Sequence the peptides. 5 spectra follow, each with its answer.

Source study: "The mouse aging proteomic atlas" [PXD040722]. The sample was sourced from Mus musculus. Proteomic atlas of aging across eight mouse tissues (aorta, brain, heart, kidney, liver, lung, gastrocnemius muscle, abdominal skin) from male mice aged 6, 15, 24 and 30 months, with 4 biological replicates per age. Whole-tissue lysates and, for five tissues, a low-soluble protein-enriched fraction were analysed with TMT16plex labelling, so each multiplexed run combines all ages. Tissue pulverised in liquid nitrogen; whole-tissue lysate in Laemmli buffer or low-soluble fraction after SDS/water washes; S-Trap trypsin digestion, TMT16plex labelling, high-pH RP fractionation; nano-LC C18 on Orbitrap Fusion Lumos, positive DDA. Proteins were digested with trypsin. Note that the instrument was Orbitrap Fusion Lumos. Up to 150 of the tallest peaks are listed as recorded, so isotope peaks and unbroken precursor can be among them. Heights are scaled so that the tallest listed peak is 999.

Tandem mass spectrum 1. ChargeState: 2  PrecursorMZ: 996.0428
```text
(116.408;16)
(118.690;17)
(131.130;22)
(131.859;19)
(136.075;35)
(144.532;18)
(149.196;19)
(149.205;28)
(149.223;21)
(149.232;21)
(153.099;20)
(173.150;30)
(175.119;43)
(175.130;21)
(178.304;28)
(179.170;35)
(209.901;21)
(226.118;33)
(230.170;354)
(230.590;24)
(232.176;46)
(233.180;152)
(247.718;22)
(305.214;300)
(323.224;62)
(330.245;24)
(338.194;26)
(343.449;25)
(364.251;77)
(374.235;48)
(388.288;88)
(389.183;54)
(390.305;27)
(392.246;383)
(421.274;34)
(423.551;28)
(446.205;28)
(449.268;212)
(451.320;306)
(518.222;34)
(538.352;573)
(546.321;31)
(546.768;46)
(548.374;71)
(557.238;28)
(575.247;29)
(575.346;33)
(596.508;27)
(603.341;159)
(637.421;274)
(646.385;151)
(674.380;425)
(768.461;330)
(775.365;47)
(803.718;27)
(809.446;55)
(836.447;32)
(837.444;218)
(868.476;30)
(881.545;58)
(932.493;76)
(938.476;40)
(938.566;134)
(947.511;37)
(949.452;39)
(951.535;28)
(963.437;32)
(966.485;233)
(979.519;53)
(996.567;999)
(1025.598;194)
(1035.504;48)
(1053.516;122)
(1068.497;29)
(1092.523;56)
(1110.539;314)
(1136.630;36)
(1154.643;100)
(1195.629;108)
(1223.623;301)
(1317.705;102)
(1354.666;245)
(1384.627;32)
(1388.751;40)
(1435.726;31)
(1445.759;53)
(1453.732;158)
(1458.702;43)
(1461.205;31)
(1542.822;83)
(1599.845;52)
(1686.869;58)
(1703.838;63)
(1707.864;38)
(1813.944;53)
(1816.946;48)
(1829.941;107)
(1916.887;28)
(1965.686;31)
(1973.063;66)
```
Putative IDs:
1. (tmtpro)-SGPGAYESGIMVSK(tmtpro) (99%)
Share of listed intensity explained: 63%
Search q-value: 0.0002
Neutral mass: 1990.071 Da
Ion assignments: 136.08 (imm(Y)), 226.12 (internal PGA), 305.21 (whole tag), 364.25 (a1), 389.18 (internal PGAY), 392.25 (b1), 421.27 (a2), 449.27 (b2), 451.32 (y1), 518.22 (internal PGAYE), 538.35 (y2), 546.32 (b3), 575.35 (a4), 603.34 (b4), 637.42 (y3), 646.39 (a5), 674.38 (b5), 768.46 (y4), 809.45 (a6), 837.44 (b6), 881.55 (y5), 938.57 (y6), 966.49 (b7), 1025.60 (y7), 1035.50 (b8-H2O), 1053.52 (b8), 1092.52 (b9-H2O), 1110.54 (b9), 1136.63 (y8-H2O), 1154.64 (y8), 1195.63 (a10), 1223.62 (b10), 1317.71 (y9), 1354.67 (b11), 1388.75 (y10), 1435.73 (b12-H2O), 1445.76 (y11), 1453.73 (b12), 1542.82 (y12), 1599.85 (y13)

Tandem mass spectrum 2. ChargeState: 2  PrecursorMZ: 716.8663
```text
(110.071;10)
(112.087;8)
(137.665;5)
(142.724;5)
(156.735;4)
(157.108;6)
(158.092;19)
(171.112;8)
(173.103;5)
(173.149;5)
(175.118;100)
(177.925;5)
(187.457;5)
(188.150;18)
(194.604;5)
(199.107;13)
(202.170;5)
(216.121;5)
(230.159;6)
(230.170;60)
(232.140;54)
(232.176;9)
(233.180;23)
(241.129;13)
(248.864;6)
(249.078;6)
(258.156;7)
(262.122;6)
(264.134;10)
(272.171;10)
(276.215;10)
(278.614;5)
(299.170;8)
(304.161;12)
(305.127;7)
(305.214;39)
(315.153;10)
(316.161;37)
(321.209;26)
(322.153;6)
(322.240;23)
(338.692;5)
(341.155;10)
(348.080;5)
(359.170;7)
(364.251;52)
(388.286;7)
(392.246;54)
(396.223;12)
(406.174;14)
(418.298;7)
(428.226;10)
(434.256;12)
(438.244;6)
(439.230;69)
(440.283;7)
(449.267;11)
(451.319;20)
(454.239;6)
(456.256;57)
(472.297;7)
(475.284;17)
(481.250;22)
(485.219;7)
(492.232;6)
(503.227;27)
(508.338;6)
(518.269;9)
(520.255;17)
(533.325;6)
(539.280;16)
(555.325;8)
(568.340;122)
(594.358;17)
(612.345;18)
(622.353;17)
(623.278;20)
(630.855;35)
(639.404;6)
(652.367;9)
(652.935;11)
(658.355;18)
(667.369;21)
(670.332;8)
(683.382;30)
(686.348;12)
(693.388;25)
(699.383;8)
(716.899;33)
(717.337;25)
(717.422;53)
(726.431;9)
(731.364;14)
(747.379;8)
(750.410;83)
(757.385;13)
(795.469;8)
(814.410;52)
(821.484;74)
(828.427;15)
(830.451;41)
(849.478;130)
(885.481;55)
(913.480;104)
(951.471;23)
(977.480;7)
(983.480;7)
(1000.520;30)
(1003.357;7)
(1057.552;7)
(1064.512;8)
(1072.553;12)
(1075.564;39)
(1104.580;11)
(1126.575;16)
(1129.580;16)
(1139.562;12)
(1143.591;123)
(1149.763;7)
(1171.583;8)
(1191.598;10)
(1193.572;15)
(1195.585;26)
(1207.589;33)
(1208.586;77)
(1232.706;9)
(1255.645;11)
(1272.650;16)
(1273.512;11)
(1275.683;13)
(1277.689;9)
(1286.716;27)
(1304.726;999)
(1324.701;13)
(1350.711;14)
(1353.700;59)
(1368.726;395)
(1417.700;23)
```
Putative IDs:
1. (tmtpro)-SM(ox)FAGVPTM(ox)R (90%)
Share of listed intensity explained: 25%
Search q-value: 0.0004
Neutral mass: 1431.718 Da
Ion assignments: 112.09 (imm(R-NH3)), 157.11 (y1-H2O), 158.09 (y1-NH3), 175.12 (y1), 258.16 (y2-CH4SO), 305.13 (y2-NH3), 305.21 (whole tag), 322.15 (y2), 364.25 (a1), 392.25 (b1), 406.17 (y3-NH3), 456.26 (y4-CH4SO), 475.28 (b2-CH4SO), 503.23 (y4-NH3), 520.26 (y4), 539.28 (b2), 555.33 (y5-CH4SO), 612.35 (y6-CH4SO), 622.35 (b3-CH4SO), 658.36 (a3), 683.38 (y7-CH4SO), 686.35 (b3), 693.39 (b4-CH4SO), 747.38 (y7), 750.41 (b5-CH4SO), 757.39 (b4), 814.41 (b5), 830.45 (y8-CH4SO), 849.48 (b6-CH4SO), 885.48 (a6), 913.48 (b6), 977.48 (y9-CH4SO)

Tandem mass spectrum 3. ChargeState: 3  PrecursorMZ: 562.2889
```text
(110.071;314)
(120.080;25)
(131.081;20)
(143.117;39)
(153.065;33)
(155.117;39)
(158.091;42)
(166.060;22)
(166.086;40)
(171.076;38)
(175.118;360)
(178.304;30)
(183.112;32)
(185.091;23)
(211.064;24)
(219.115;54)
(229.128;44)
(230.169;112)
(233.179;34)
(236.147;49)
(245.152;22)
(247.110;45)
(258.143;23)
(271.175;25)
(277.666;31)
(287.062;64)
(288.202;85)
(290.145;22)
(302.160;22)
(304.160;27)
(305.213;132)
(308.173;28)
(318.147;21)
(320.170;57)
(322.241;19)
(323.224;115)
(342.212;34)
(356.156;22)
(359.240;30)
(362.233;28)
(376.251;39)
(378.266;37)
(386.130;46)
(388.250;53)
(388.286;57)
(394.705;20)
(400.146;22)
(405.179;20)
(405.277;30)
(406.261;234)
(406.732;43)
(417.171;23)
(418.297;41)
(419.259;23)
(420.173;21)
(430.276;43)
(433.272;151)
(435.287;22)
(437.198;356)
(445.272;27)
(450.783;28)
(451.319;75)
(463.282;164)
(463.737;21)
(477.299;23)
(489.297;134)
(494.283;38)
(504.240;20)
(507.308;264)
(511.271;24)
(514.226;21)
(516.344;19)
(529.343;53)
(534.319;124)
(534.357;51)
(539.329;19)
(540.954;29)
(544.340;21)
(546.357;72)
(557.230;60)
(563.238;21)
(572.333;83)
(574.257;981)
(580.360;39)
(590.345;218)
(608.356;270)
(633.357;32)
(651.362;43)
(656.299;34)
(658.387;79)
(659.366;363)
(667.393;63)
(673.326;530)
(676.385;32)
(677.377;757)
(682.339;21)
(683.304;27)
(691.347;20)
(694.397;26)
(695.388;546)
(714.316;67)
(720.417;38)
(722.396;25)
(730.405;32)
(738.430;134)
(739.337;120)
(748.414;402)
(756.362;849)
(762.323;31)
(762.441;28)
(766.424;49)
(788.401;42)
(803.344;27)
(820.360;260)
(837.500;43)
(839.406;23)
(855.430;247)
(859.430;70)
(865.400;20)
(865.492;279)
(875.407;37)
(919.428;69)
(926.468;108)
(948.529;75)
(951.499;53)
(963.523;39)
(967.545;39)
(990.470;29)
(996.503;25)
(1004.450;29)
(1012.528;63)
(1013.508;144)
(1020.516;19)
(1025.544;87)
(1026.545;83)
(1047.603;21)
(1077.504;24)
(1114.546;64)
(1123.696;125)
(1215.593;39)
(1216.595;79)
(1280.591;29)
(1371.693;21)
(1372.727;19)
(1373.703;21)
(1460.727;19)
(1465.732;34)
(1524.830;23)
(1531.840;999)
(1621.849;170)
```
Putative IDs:
1. [+304.2071]-TTTSAVM[+15.9949]VHC[+45.9877]LR (90%)
Neutral mass: 1683.845 Da
Ion assignments: 110.07 (imm(H)), 158.09 (y1-NH3), 175.12 (y1), 219.12 (internal VM[+15.9949]-CO), 247.11 (internal VM[+15.9949]), 258.14 (internal SAV), 271.18 (y2-NH3), 287.06 (internal HC[+45.9877]), 288.20 (y2), 305.21 (whole tag), 318.15 (internal AVM[+15.9949]), 378.27 (a1), 386.13 (internal VHC[+45.9877]), 400.15 (internal HC[+45.9877]L), 405.18 (internal SAVM[+15.9949]), 406.26 (b1), 420.17 (y3-NH3), 437.20 (y3), 489.30 (b2-H2O), 507.31 (b2), 540.95 (p-CH4SO(3+)), 557.23 (y4-NH3), 574.26 (y4), 580.36 (a3), 590.35 (b3-H2O), 608.36 (b3), 656.30 (y5-NH3), 667.39 (a4), 673.33 (y5), 677.38 (b4-H2O), 695.39 (b4), 738.43 (a5), 748.41 (b5-H2O), 756.36 (y6-CH4SO), 766.42 (b5), 820.36 (y6), 837.50 (a6), 855.43 (y7-CH4SO), 865.49 (b6), 919.43 (y7), 926.47 (y8-CH4SO), 948.53 (b7-CH4SO), 990.47 (y8), 1012.53 (b7), 1047.60 (b8-CH4SO), 1077.50 (y9), 1114.55 (y10-CH4SO), 1215.59 (y11-CH4SO)

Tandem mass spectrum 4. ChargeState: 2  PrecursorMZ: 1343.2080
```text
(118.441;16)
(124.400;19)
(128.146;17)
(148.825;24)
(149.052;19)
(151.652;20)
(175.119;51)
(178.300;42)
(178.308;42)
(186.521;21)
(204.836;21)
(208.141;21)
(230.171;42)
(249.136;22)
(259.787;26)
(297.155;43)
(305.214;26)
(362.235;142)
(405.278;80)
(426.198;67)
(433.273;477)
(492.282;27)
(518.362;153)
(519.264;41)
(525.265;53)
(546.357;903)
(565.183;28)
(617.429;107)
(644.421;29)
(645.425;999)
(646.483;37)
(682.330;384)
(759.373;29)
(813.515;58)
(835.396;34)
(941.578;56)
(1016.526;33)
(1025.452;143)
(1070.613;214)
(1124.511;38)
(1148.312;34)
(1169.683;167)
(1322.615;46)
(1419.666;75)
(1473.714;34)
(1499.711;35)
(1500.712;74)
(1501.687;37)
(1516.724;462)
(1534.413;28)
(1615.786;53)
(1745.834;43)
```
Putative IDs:
1. (tmtpro)-GAIVPAQEVPPPTVPMDYSWAR (99%)
Share of listed intensity explained: 86%
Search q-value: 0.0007
Neutral mass: 2684.401 Da
Ion assignments: 175.12 (y1), 297.16 (internal PAQ), 305.21 (whole tag), 362.24 (b1), 405.28 (a2), 426.20 (internal PAQE), 433.27 (b2), 492.28 (internal PPPTV), 518.36 (a3), 519.26 (y4), 525.27 (internal PAQEV), 546.36 (b3), 617.43 (a4), 645.43 (b4), 682.33 (y5), 813.52 (b6), 941.58 (b7), 1025.45 (y8), 1070.61 (b8), 1124.51 (y9), 1169.68 (b9), 1322.62 (y11), 1419.67 (y12), 1499.71 (y13-NH3), 1516.72 (y13), 1615.79 (y14)

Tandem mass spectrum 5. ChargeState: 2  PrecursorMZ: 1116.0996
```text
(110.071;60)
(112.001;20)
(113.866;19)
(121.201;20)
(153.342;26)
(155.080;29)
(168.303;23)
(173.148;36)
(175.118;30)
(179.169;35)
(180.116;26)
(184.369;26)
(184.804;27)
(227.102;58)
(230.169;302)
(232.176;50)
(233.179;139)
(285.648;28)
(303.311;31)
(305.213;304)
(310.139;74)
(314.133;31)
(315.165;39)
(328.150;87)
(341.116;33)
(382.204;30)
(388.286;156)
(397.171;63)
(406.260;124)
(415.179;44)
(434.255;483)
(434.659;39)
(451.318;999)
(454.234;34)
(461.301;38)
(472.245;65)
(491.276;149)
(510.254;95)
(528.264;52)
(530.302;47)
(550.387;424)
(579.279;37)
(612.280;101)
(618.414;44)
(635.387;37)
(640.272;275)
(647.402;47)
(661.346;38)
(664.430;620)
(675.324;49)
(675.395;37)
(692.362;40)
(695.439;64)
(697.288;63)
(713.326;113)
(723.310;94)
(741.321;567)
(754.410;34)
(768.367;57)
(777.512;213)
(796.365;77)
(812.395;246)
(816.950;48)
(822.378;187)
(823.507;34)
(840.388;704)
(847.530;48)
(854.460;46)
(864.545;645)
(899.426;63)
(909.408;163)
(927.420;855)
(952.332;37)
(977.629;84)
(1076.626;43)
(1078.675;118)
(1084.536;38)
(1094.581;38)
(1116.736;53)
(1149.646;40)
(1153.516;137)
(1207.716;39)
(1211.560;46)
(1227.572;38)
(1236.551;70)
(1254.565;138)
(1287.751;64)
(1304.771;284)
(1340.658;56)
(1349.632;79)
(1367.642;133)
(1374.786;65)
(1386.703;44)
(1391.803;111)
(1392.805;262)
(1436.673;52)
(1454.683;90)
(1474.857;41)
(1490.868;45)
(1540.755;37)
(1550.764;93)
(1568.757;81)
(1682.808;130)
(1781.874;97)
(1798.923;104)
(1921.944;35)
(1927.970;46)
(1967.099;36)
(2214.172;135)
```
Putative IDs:
1. [+304.2071]-EGC[+45.9877]TVSPETISLNVK[+304.2071] (90%)
Neutral mass: 2230.185 Da
Ion assignments: 227.10 (internal PE), 305.21 (whole tag), 310.14 (internal PET-H2O), 314.13 (internal SPE), 315.17 (internal SLN), 328.15 (internal PET), 406.26 (a1), 415.18 (internal SPET), 434.26 (b1), 451.32 (y1), 491.28 (b2), 528.26 (internal PETIS), 550.39 (y2), 612.28 (a3), 640.27 (b3), 647.40 (y3-NH3), 664.43 (y3), 713.33 (a4), 723.31 (b4-H2O), 741.32 (b4), 777.51 (y4), 812.40 (a5), 822.38 (b5-H2O), 840.39 (b5), 864.55 (y5), 899.43 (a6), 909.41 (b6-H2O), 927.42 (b6), 977.63 (y6), 1078.68 (y7), 1153.52 (b8), 1207.72 (y8), 1236.55 (b9-H2O), 1254.57 (b9), 1287.75 (y9-NH3), 1304.77 (y9), 1349.63 (b10-H2O), 1367.64 (b10), 1374.79 (y10-NH3), 1391.80 (y10), 1436.67 (b11-H2O), 1454.68 (b11), 1490.87 (y11)